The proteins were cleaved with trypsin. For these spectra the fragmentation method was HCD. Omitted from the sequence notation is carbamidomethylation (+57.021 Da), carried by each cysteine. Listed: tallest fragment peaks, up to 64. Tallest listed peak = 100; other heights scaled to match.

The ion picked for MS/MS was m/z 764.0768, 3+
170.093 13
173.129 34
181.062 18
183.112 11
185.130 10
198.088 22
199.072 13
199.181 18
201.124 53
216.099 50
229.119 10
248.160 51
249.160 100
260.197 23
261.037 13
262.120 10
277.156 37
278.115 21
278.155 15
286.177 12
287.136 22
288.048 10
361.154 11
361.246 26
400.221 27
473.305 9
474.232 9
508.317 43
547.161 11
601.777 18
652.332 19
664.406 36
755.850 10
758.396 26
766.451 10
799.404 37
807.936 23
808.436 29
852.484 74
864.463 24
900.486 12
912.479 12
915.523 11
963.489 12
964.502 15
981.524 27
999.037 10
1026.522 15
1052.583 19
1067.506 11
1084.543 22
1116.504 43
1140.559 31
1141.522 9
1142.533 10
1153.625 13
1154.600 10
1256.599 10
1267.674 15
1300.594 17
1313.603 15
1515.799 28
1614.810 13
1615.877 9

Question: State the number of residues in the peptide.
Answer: Number of residues: 20.

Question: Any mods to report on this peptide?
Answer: No modification to report.

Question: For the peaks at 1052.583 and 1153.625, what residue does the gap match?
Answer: Measured gap 101.042 versus residue mass 101.048: a match to threonine (T).

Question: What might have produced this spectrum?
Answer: IYNTALVTFNTHEEALNVLK
Confidence: 99%

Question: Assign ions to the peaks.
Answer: 260.197 = y2, 473.305 = y4, 915.523 = y8, 1052.583 = y9, 1153.625 = y10, 1267.674 = y11, 1515.799 = y13, 758.396 = y13²⁺, 807.936 = y14²⁺, 864.463 = y15²⁺, 277.156 = b2, 799.404 = y14-NH3²⁺, 999.037 = y18-NH3²⁺, 474.232 = b4-H2O, 249.160 = a2, 286.177 = TAL internal, 287.136 = NTA internal, 400.221 = NTAL internal, 808.436 = y14²⁺ M+1

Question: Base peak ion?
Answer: At m/z 249.160: a2, corresponding to the first 2 residues (IY), charge 1+, minus CO.

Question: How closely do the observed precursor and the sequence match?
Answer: The m/z should be 764.0741 in theory, so the error is +3.5 ppm.